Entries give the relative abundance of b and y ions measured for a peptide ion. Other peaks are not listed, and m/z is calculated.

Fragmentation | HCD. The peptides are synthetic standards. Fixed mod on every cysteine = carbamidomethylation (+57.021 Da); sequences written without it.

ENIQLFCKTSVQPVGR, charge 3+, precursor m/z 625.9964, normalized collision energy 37
175.119 Th / 120 [y1+]
214.634 Th / 70 [y4++]
232.140 Th / 130 [y2+]
244.093 Th / 440 [b2+]
331.209 Th / 80 [y3+]
357.177 Th / 60 [b3+]
428.262 Th / 1000 [y4+]
486.285 Th / 100 [y9++]
556.320 Th / 290 [y5+]
566.301 Th / 140 [y10++]
639.835 Th / 80 [y11++]
655.389 Th / 240 [y6+]
696.377 Th / 70 [y12++]
742.421 Th / 510 [y7+]
760.406 Th / 20 [y13++]
843.468 Th / 730 [y8+]
971.563 Th / 260 [y9+]
1131.594 Th / 220 [y10+]
1278.662 Th / 110 [y11+]

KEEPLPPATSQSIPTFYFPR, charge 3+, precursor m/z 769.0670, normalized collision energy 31
272.172 Th / 50 [y2+]
347.692 Th / 30 [b6++]
387.187 Th / 40 [b3+]
419.240 Th / 40 [y3+]
464.240 Th / 160 [y7++]
482.261 Th / 20 [b9++]
582.303 Th / 120 [y4+]
597.324 Th / 200 [b5+]
628.327 Th / 20 [y10++]
633.322 Th / 90 [b12++]
689.864 Th / 40 [b13++]
694.377 Th / 30 [b6+]
729.372 Th / 110 [y5+]
830.420 Th / 90 [y6+]
854.938 Th / 70 [y15++]
862.467 Th / 60 [b8+]
927.472 Th / 1000 [y7+]
963.515 Th / 40 [b9+]
1040.556 Th / 40 [y8+]
1050.547 Th / 20 [b10+]
1127.588 Th / 70 [y9+]
1265.637 Th / 30 [b12+]
1378.721 Th / 40 [b13+]

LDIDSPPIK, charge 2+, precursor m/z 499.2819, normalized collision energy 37
147.113 Th / 80 [y1+]
229.118 Th / 380 [b2+]
260.197 Th / 30 [y2+]
357.250 Th / 260 [y3+]
454.302 Th / 1000 [y4+]
541.334 Th / 580 [y5+]
656.361 Th / 310 [y6+]
769.445 Th / 210 [y7+]
884.472 Th / 200 [y8+]

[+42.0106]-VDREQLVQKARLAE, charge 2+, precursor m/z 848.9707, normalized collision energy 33
148.060 Th / 20 [y1+]
219.098 Th / 30 [y2+]
257.113 Th / 30 [b2+]
332.182 Th / 20 [y3+]
413.214 Th / 160 [b3+]
488.283 Th / 90 [y4+]
542.257 Th / 110 [b4+]
559.320 Th / 130 [y5+]
578.346 Th / 20 [y10++]
605.333 Th / 90 [b10++]
642.867 Th / 30 [y11++]
683.383 Th / 380 [b11++]
687.415 Th / 120 [y6+]
720.918 Th / 1000 [y12++]
739.926 Th / 100 [b12++]
775.444 Th / 250 [b13++]
778.431 Th / 70 [y13++]
783.400 Th / 150 [b6+]
815.473 Th / 190 [y7+]
882.468 Th / 240 [b7+]
914.542 Th / 190 [y8+]
1010.527 Th / 160 [b8+]
1027.626 Th / 130 [y9+]
1138.621 Th / 90 [b9+]
1155.684 Th / 110 [y10+]
1209.659 Th / 30 [b10+]
1284.727 Th / 120 [y11+]

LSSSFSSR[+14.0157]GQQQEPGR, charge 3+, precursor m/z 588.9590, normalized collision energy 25
201.123 Th / 140 [b2+]
329.193 Th / 50 [y3+]
458.236 Th / 30 [y4+]
522.256 Th / 30 [b5+]
535.279 Th / 20 [y9++]
578.794 Th / 70 [y10++]
586.294 Th / 30 [y5+]
622.311 Th / 320 [y11++]
695.845 Th / 280 [y12++]
714.353 Th / 20 [y6+]
739.361 Th / 280 [y13++]
782.877 Th / 1000 [y14++]
826.393 Th / 630 [y15++]
899.433 Th / 10 [y8+]

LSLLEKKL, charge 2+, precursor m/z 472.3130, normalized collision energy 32
132.102 Th / 260 [y1+]
201.123 Th / 750 [b2+]
260.197 Th / 550 [y2+]
314.207 Th / 260 [b3+]
315.713 Th / 100 [y5++]
372.255 Th / 360 [y6++]
388.292 Th / 560 [y3+]
406.766 Th / 40 [b7++]
415.771 Th / 580 [y7++]
427.292 Th / 20 [b4+]
517.334 Th / 520 [y4+]
556.334 Th / 40 [b5+]
630.419 Th / 830 [y5+]
743.503 Th / 540 [y6+]
830.535 Th / 1000 [y7+]

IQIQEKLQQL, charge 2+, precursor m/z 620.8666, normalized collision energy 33
132.102 Th / 20 [y1+]
242.150 Th / 1000 [b2+]
260.160 Th / 80 [y2+]
355.234 Th / 80 [b3+]
388.219 Th / 30 [y3+]
483.293 Th / 30 [b4+]
500.295 Th / 60 [y8++]
501.303 Th / 20 [y4+]
555.319 Th / 10 [b9++]
629.398 Th / 50 [y5+]
740.430 Th / 60 [b6+]
758.441 Th / 70 [y6+]
886.499 Th / 50 [y7+]
981.573 Th / 30 [b8+]
999.583 Th / 70 [y8+]

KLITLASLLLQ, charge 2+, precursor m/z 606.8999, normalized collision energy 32
147.076 Th / 1000 [y1+]
242.186 Th / 10 [b2+]
260.160 Th / 470 [y2+]
355.270 Th / 50 [b3+]
373.245 Th / 20 [y3+]
420.781 Th / 10 [b8++]
456.318 Th / 30 [b4+]
569.402 Th / 80 [b5+]
640.439 Th / 90 [b6+]
727.471 Th / 170 [b7+]
840.555 Th / 460 [b8+]
953.639 Th / 510 [b9+]
1066.723 Th / 120 [b10+]

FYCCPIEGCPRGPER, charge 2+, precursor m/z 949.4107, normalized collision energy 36
175.119 Th / 1000 [y1+]
311.139 Th / 667 [b2+]
401.214 Th / 155 [y3+]
458.236 Th / 655 [y4+]
464.725 Th / 750 [y8++]
471.170 Th / 714 [b3+]
529.246 Th / 119 [y9++]
631.200 Th / 179 [b4+]
634.314 Th / 774 [y11++]
711.390 Th / 190 [y6+]
714.330 Th / 310 [y12++]
794.345 Th / 476 [y13++]
875.877 Th / 310 [y14++]
928.442 Th / 476 [y8+]
970.380 Th / 71 [b7+]
1057.484 Th / 83 [y9+]
1267.621 Th / 167 [y11+]
1427.652 Th / 36 [y12+]
1440.586 Th / 48 [b11+]

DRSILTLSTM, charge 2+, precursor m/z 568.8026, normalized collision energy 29
150.058 Th / 740 [y1+]
251.106 Th / 1000 [y2+]
272.135 Th / 20 [b2+]
338.138 Th / 230 [y3+]
343.695 Th / 90 [b6++]
359.167 Th / 20 [b3+]
400.237 Th / 90 [b7++]
443.753 Th / 70 [b8++]
451.222 Th / 40 [y4+]
472.251 Th / 100 [b4+]
494.277 Th / 10 [b9++]
552.270 Th / 50 [y5+]
585.336 Th / 370 [b5+]
665.354 Th / 10 [y6+]
686.383 Th / 460 [b6+]
799.467 Th / 880 [b7+]
886.499 Th / 540 [b8+]
987.547 Th / 270 [b9+]

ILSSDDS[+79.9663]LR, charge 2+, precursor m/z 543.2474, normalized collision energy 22
175.119 Th / 20 [y1+]
227.175 Th / 370 [b2+]
288.203 Th / 30 [y2+]
314.207 Th / 40 [b3+]
430.163 Th / 30 [y7++]
455.201 Th / 10 [y3+]
486.705 Th / 50 [y8++]
570.228 Th / 20 [y4+]
685.255 Th / 40 [y5+]
772.287 Th / 90 [y6+]
859.319 Th / 1000 [y7+]
972.403 Th / 130 [y8+]

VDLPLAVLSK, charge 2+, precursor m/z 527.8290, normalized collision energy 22
215.103 Th / 310 [b2+]
234.145 Th / 30 [y2+]
328.187 Th / 370 [b3+]
347.229 Th / 50 [y3+]
364.239 Th / 340 [y7++]
420.781 Th / 510 [y8++]
425.239 Th / 20 [b4+]
446.297 Th / 30 [y4+]
517.334 Th / 50 [y5+]
538.324 Th / 10 [b5+]
609.361 Th / 20 [b6+]
630.419 Th / 70 [y6+]
708.429 Th / 20 [b7+]
727.471 Th / 1000 [y7+]
840.555 Th / 190 [y8+]
955.582 Th / 100 [y9+]

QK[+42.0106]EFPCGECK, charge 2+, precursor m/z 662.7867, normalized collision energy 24
147.113 Th / 30 [y1+]
299.171 Th / 120 [b2+]
307.143 Th / 120 [y2+]
375.649 Th / 60 [y6++]
428.214 Th / 50 [b3+]
436.186 Th / 20 [y3+]
449.183 Th / 40 [y7++]
493.208 Th / 80 [y4+]
575.282 Th / 50 [b4+]
598.757 Th / 30 [y9++]
653.238 Th / 60 [y5+]
750.291 Th / 1000 [y6+]
897.359 Th / 270 [y7+]
1018.430 Th / 20 [b8+]
1026.402 Th / 350 [y8+]
1196.507 Th / 20 [y9+]

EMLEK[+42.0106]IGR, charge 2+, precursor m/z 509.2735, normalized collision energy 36
175.119 Th / 130 [y1+]
232.140 Th / 510 [y2+]
258.169 Th / 30 [y4++]
261.090 Th / 180 [b2+]
322.690 Th / 10 [y5++]
345.224 Th / 460 [y3+]
374.174 Th / 20 [b3+]
379.232 Th / 30 [y6++]
515.330 Th / 780 [y4+]
644.373 Th / 1000 [y5+]
757.457 Th / 900 [y6+]
888.497 Th / 50 [y7+]